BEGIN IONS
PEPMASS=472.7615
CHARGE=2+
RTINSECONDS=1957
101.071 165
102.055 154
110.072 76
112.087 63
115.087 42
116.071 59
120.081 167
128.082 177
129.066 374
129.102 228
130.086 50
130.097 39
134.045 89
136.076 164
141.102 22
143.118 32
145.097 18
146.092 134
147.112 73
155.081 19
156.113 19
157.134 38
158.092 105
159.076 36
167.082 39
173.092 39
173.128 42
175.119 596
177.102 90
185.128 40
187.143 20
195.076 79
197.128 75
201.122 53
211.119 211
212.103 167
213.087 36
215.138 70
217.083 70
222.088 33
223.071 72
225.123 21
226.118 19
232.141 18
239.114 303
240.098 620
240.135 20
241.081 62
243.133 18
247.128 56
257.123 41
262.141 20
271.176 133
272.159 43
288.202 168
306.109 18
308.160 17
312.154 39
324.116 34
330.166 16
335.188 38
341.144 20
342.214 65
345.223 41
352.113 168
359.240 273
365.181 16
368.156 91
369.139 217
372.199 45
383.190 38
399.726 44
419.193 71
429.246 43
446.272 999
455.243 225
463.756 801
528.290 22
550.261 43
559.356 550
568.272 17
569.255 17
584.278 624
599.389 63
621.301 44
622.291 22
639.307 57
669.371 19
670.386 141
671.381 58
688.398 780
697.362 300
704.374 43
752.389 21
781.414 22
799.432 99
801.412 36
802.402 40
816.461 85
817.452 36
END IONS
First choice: QQELSALR
Est. probability: 99%
Next best: none
Modifications: none
Elemental formula: C39H69N13O14
Error: -0.3 ppm
Bond coverage: 7 of 7
Taxon: Drosophila melanogaster
Peak identities:
- y4, 446.27
- p-H2O²⁺, 463.76
- y6, 688.40
- b2-NH3, 240.10
- y1, 175.12
- y5, 559.36
- b2-H2O, 239.11
- y3, 359.24
- b3-NH3, 369.14
- y2, 288.20
- a1, 101.07
- imm. E, 102.06
- y6-H2O, 670.39
- y2-NH3, 271.18
- y1-NH3, 158.09
- y7-NH3, 799.43
- b3-H2O, 368.16
- y7, 816.46
- int. EL-CO, 215.14
- y3-NH3, 342.21
- imm. R-NH3, 112.09
- b6-H2O, 639.31
- int. LS, 201.12
- y7-H2O²⁺, 399.73
- int. LSA, 272.16
- y4-NH3, 429.25
- int. LS-CO, 173.13
- b2, 257.12
- int. AL, 185.13
- int. ELS-H2O, 312.15
- int. AL-CO, 157.13
- int. SA, 159.08
- int. EL-H2O, 225.12
- b7-H2O, 752.39
- int. EL, 243.13
- b5-NH3, 569.26
- b5-H2O, 568.27
- int. ELS, 330.17

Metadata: Origin (species): Drosophila melanogaster. Proteolysis: trypsin. The peptide ions were fragmented by HCD; the mass spectrometer was Q Exactive.